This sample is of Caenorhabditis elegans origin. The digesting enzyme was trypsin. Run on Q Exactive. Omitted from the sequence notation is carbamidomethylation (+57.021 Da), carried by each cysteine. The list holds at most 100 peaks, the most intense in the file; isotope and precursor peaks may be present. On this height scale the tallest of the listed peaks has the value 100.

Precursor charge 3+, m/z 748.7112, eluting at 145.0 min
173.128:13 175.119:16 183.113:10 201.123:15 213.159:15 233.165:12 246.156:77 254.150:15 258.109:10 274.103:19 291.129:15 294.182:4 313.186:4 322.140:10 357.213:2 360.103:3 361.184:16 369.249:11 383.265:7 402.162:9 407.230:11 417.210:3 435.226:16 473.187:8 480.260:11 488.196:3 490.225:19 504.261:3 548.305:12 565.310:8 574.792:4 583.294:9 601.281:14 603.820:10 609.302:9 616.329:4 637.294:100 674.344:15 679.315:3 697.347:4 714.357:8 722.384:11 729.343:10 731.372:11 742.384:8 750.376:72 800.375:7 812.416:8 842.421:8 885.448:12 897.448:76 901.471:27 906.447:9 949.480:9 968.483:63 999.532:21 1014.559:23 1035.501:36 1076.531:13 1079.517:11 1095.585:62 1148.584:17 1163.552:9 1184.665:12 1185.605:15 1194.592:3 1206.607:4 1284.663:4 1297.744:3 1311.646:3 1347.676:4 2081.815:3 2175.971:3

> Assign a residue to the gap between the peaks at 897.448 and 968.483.
gap=71.035; residue=alanine (A); residue mass=71.037

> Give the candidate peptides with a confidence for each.
ISAYLKDDELQAFLFEDAR
Confidence: very high, 99%

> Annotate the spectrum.
175.119: y1 | 246.156: y2 | 361.184: y3 | 490.225: y4 | 637.294: y5 | 750.376: y6 | 897.448: y7 | 968.483: y8 | 201.123: b2 | 435.226: b4 | 548.305: b5 | 906.447: b8 | 1035.501: b9 | 1148.584: b10 | 574.792: b10++ | 1347.676: b12 | 674.344: b12++ | 1079.517: y9-NH3 | 183.113: b2-H2O | 254.150: b3-H2O | 417.210: b4-H2O | 173.128: a2 | 407.230: a4 | 313.186: int LQA | 322.140: int SAY | 357.213: int LKD | 360.103: int DDE | 473.187: int DDEL | 488.196: int KDDE

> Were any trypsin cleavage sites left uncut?
Yes; the enzyme missed 1, after K6.